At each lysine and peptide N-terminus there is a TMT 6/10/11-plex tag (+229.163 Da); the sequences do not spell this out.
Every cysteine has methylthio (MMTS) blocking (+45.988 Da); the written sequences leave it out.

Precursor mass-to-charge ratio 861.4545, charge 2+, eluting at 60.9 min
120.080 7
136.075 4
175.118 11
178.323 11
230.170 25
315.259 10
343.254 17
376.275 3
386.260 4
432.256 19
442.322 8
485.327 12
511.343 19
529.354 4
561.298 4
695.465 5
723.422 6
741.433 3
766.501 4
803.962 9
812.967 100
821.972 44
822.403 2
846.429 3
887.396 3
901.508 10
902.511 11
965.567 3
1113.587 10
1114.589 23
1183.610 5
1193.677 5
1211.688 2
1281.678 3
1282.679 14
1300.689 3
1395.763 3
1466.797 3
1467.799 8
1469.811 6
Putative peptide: IVS[Phospho]PDLQLDASVR
Reliability: confident, 99%
Calculated mass: 1720.8964 Da; Error: -1.1 ppm; Share of listed intensity explained: 33%; Backbone bonds with an ion: 6 of 12; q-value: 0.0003; Protein: Titin (Ttn, A2ASS6); Residues the ladder does not order: P4-D5, L6-D9, A10-V12
Annotation:
- y1, 175.118
- y4, 432.256
- y8, 901.508
- y10, 1113.587
- b1, 343.254
- b2, 442.322
- y12-H3PO4, 1281.678
- b3-H3PO4, 511.343
- b5-H3PO4, 723.422
- a1, 315.259
- tag ion, 230.170
- y8+i, 902.511

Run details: Species: Mus musculus. Sample conditions: strain: C57BL/6J; material: quadriceps muscle; extract: TiO2 phosphopeptide enrichment (acetyl-lysine flow-through); sex: female; mixed groups: young, aged, aged + Corylin, pooled reference. Proteins were proteolysed with trypsin. Acquisition was done on Orbitrap Fusion Lumos.